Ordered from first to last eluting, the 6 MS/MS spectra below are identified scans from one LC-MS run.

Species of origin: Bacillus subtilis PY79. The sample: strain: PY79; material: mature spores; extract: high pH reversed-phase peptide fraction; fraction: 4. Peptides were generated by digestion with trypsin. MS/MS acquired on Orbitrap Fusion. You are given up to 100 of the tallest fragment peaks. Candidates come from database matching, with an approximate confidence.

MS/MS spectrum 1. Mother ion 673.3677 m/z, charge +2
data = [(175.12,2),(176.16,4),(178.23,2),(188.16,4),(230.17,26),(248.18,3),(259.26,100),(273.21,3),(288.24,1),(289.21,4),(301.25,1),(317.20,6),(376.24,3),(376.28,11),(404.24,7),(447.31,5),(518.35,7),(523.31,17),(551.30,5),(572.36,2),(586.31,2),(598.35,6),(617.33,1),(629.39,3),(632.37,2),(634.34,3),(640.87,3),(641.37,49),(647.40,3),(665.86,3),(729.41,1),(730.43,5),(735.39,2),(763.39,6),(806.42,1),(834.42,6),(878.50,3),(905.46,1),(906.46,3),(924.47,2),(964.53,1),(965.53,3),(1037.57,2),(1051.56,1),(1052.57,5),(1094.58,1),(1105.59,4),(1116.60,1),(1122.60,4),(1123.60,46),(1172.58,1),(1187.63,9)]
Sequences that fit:
  (+229.16)-SSFM(+15.99)EAAK(+229.16) at M+1 | near certain, 99%
Modifications: a TMT 6/10/11-plex tag on the N-terminus, oxidation on M4 and a TMT 6/10/11-plex tag on K8
Elemental formula: C53[13C]8H99N11[15N]2O18S
From protein: Probable tryptophan transport protein (trpP, O07515)
Annotated peaks: 230.17 = cleaved tag | 289.21 = a1 | 317.20 = b1 | 376.24 = a2 | 376.28 = y1 | 404.24 = b2 | 447.31 = y2 | 518.35 = y3 | 523.31 = a3 | 551.30 = b3 | 629.39 = y4-H2O | 634.34 = b4-CH4SO | 640.87 = p-CH4SO 2+ | 641.37 = p-CH4SO 2+ isotope | 647.40 = y4 | 730.43 = y5-CH4SO | 763.39 = b5-CH4SO | 834.42 = b6-CH4SO | 905.46 = b7-CH4SO | 906.46 = b7-CH4SO isotope | 924.47 = y6-NH3 | 964.53 = y7-CH4SO | 965.53 = y7-CH4SO isotope

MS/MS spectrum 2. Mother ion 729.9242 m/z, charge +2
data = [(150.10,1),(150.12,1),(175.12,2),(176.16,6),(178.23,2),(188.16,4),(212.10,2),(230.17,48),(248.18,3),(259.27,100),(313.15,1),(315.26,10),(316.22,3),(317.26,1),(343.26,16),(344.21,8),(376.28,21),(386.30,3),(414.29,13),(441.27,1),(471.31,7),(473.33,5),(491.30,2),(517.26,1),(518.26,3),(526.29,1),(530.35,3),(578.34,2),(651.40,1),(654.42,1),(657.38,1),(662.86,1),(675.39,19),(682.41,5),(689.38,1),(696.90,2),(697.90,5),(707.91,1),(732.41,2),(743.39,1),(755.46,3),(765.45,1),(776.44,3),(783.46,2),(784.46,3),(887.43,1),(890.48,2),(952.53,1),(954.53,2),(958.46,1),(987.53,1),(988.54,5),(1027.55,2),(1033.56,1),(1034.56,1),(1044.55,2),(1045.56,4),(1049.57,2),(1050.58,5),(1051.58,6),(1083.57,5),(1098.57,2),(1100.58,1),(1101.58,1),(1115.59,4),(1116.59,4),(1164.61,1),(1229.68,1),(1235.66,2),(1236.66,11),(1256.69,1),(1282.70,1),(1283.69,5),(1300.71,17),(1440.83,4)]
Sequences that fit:
  (+229.16)-LAGPNTPSDK(+229.16) at M+1 | near certain, 99%
Modifications: a TMT 6/10/11-plex tag on the N-terminus and a TMT 6/10/11-plex tag on K10
Elemental formula: C58[13C]8H110N14[15N]2O20
From protein: Penicillin-binding protein 1A/1B (ponA, P39793)
Annotated peaks: 230.17 = cleaved tag | 313.15 = internal-PNT | 315.26 = a1 | 343.26 = b1 | 376.28 = y1 | 386.30 = a2 | 414.29 = b2 | 471.31 = b3 | 491.30 = y2 | 578.34 = y3 | 654.42 = a5 | 657.38 = y4-H2O | 675.39 = y4 | 682.41 = b5 | 755.46 = a6 | 765.45 = b6-H2O | 776.44 = y5 | 783.46 = b6 | 784.46 = b6 isotope | 890.48 = y6 | 987.53 = y7 | 988.54 = y7 isotope | 1044.55 = y8 | 1045.56 = y8 isotope | 1098.57 = y9-NH3 | 1115.59 = y9 | 1116.59 = y9 isotope

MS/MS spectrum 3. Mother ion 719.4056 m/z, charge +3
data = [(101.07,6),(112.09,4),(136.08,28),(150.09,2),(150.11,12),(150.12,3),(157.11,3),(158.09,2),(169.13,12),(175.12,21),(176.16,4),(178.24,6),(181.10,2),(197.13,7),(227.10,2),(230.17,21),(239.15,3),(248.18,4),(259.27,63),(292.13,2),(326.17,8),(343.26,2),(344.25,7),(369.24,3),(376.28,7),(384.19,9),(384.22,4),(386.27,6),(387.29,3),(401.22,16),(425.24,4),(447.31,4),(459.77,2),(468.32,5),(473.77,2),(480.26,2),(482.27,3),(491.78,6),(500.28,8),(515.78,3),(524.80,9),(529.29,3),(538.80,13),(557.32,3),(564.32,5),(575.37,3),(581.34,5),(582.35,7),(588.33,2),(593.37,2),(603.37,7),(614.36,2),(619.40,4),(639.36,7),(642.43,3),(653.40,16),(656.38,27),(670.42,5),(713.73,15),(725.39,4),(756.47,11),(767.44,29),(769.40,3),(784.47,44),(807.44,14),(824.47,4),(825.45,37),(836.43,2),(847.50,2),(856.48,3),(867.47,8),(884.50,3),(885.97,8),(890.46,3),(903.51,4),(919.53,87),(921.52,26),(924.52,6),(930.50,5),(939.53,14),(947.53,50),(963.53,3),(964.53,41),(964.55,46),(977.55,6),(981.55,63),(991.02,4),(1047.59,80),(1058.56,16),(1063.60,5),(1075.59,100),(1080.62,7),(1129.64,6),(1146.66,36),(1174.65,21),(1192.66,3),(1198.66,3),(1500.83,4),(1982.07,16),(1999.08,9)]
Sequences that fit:
  (+229.16)-RVGGANYQVPVEVRPER at M+1 | near certain, 99%
Modifications: a TMT 6/10/11-plex tag on the N-terminus
Elemental formula: C91[13C]4H156N29[15N]O27
From protein: Small ribosomal subunit protein uS7 (rpsG, P21469)
Annotated peaks: 101.07 = Imm-Q | 112.09 = Imm-R-NH3 | 136.08 = Imm-Y | 157.11 = y1-H2O | 158.09 = y1-NH3 | 169.13 = internal-VP-CO | 175.12 = y1 | 197.13 = internal-VP | 227.10 = internal-PE | 230.17 = cleaved tag | 292.13 = internal-YQ | 326.17 = internal-PVE | 384.19 = y3-NH3 | 384.22 = b6-NH3 2+ | 386.27 = b1 | 401.22 = y3 | 425.24 = internal-VPVE | 468.32 = b2-NH3 | 482.27 = y8-H2O 2+ | 529.29 = b8-H2O 2+ | 557.32 = y4 | 581.34 = internal-PVEVR | 582.35 = b4-NH3 | 639.36 = y5-NH3 | 642.43 = a5 | 653.40 = b5-NH3 | 656.38 = y5 | 670.42 = b5 | 756.47 = a6 | 767.44 = b6-NH3 | 784.47 = b6 | 867.47 = y7-NH3 | 884.50 = y7 | 919.53 = a7 | 930.50 = b7-NH3 | 947.53 = b7 | 963.53 = y8-H2O | 964.53 = y8-NH3 | 981.55 = y8 | 1047.59 = a8 | 1058.56 = b8-NH3 | 1063.60 = y9-NH3 | 1075.59 = b8 | 1080.62 = y9 | 1146.66 = a9 | 1174.65 = b9

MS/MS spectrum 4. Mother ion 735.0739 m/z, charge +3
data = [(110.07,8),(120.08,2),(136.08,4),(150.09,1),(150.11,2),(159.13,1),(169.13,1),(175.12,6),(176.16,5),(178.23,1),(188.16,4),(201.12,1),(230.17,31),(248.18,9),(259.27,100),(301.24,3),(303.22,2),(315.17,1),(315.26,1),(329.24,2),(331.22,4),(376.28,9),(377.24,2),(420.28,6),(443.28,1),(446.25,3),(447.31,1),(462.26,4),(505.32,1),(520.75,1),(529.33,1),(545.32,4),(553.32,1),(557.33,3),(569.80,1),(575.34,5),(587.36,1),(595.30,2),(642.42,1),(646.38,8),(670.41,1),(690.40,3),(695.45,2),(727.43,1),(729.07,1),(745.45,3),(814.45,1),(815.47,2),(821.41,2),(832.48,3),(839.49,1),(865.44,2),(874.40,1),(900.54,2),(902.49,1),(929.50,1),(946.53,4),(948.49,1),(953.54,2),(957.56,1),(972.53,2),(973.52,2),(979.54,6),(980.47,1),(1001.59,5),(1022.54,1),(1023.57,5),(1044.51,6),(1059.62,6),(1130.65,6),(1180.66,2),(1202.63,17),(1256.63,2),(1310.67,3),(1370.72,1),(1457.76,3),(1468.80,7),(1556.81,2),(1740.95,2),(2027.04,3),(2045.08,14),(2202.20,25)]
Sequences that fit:
  (+229.16)-TMLAVSLSSEEEYK(+229.16)R at M+2 | very likely, 90%
Modifications: a TMT 6/10/11-plex tag on the N-terminus and a TMT 6/10/11-plex tag on K14
Elemental formula: C90[13C]8H163N21[15N]2O31S
From protein: Ornithine aminotransferase (rocD, P38021)
Annotated peaks: 136.08 = Imm-Y | 175.12 = y1 | 230.17 = cleaved tag | 303.22 = a1 | 331.22 = b1 | 462.26 = b2 | 557.33 = b3-H2O | 575.34 = b3 | 646.38 = b4 | 695.45 = y3 | 727.43 = b5-H2O | 745.45 = b5 | 832.48 = b6 | 953.54 = y5 | 1256.63 = y8

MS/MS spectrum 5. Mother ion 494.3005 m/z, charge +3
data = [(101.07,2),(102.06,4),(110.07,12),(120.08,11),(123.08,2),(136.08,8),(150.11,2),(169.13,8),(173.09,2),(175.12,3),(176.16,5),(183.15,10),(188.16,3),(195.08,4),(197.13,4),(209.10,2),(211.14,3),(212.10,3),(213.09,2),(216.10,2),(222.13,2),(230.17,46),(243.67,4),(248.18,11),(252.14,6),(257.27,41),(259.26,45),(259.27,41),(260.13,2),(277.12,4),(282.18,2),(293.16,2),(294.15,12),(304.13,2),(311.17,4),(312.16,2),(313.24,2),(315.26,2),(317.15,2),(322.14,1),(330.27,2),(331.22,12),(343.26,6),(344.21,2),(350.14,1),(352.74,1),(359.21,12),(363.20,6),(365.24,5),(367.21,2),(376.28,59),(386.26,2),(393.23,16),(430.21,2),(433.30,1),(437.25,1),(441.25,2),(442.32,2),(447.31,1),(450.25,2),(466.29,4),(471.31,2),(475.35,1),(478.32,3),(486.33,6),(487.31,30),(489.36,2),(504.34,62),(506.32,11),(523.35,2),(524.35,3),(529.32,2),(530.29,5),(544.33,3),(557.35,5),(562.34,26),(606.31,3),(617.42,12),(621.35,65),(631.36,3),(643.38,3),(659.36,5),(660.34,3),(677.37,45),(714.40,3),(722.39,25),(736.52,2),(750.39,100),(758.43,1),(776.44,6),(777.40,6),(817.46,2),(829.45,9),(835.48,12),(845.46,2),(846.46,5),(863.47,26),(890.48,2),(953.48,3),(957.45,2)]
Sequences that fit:
  (+229.16)-YIDELIQK(+229.16) at M+1 | near certain, 99%
Modifications: a TMT 6/10/11-plex tag on the N-terminus and a TMT 6/10/11-plex tag on K8
Elemental formula: C63[13C]8H116N12[15N]2O19
From protein: Intracellular exo-alpha-L-arabinofuranosidase 2 (abf2, P94552)
Annotated peaks: 101.07 = Imm-Q | 102.06 = Imm-E | 136.08 = Imm-Y | 230.17 = cleaved tag | 365.24 = a1 | 376.28 = y1 | 393.23 = b1 | 478.32 = a2 | 486.33 = y2-H2O | 487.31 = y2-NH3 | 504.34 = y2 | 506.32 = b2 | 544.33 = y7 2+ | 617.42 = y3 | 621.35 = b3 | 722.39 = a4 | 750.39 = b4 | 835.48 = a5 | 845.46 = b5-H2O | 846.46 = b5-H2O isotope | 863.47 = b5

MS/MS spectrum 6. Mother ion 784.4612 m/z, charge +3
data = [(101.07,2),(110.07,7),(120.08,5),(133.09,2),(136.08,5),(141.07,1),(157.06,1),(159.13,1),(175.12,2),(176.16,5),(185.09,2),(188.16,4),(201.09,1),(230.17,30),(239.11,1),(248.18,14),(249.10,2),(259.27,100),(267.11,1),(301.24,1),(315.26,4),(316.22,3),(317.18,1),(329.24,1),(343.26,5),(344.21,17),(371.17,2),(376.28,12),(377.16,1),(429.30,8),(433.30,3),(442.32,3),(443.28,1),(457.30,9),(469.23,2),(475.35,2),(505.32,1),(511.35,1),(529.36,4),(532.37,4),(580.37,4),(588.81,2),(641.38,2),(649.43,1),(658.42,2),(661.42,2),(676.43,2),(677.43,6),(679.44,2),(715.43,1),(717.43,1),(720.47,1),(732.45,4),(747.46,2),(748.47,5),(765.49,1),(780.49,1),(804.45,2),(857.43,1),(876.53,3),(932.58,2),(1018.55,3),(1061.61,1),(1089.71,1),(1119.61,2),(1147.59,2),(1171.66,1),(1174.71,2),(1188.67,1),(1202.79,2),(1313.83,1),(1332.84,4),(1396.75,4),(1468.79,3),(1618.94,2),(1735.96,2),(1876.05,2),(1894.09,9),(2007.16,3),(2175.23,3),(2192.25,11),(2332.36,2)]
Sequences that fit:
  (+229.16)-NLPSYVDELK(+229.16)AEGVK(+229.16) at M+2 | near certain, 99%
Modifications: a TMT 6/10/11-plex tag on the N-terminus, a TMT 6/10/11-plex tag on K10 and a TMT 6/10/11-plex tag on K15
Elemental formula: C98[13C]12H180N21[15N]3O31
From protein: 23S rRNA (guanosine(2553)-2'-O)-methyltransferase RlmP (rlmP, P94538)
Annotated peaks: 136.08 = Imm-Y | 230.17 = cleaved tag | 316.22 = a1 | 344.21 = b1 | 376.28 = y1 | 429.30 = a2 | 457.30 = b2 | 475.35 = y2 | 532.37 = y3 | 641.38 = b4 | 661.42 = y4 | 715.43 = y5-NH3 | 732.45 = y5 | 804.45 = b5 | 1018.55 = b7 | 1089.71 = y6 | 1147.59 = b8 | 1202.79 = y7 | 1313.83 = y8-H2O | 1876.05 = y13-NH3